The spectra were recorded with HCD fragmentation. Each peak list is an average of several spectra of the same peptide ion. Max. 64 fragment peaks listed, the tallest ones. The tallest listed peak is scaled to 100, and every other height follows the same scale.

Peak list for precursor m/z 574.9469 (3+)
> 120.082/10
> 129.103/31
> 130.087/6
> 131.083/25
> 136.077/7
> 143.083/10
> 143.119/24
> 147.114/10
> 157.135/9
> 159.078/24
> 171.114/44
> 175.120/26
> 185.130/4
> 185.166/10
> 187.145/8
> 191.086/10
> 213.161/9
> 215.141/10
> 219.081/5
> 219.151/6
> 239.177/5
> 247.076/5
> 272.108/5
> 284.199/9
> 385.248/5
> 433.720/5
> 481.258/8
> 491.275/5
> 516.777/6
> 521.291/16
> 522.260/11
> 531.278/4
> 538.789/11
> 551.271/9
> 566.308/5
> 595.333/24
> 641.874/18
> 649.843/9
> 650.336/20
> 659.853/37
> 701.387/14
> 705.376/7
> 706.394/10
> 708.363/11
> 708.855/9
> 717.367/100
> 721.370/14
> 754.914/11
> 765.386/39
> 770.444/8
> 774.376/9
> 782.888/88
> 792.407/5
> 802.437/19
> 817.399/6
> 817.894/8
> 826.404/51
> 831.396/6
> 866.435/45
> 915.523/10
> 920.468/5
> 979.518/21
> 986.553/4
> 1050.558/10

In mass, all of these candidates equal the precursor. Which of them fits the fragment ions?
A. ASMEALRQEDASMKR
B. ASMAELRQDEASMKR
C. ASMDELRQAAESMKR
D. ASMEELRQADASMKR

Best fit: C
Per candidate, the matched b and y ions number 6 for A, 7 for B, 13 for C and 7 for D.

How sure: near certain
Peak labels:
a2	131.083
internal AA	143.083
b2	159.078
y1	175.120
internal SM-CO	191.086
internal SM	219.081
internal MD	247.076
b3-H2O	272.108
y4	521.291
y13+++	522.260
y9++	538.789
y14+++	551.271
y10++	595.333
y5	650.336
y11++	659.853
y12-H2O++	708.363
y12-NH3++	708.855
y12++	717.367
y6	721.370
y13++	782.888
y7	792.407
y14-H2O++	817.399
y14-NH3++	817.894
y14++	826.404
y8	920.468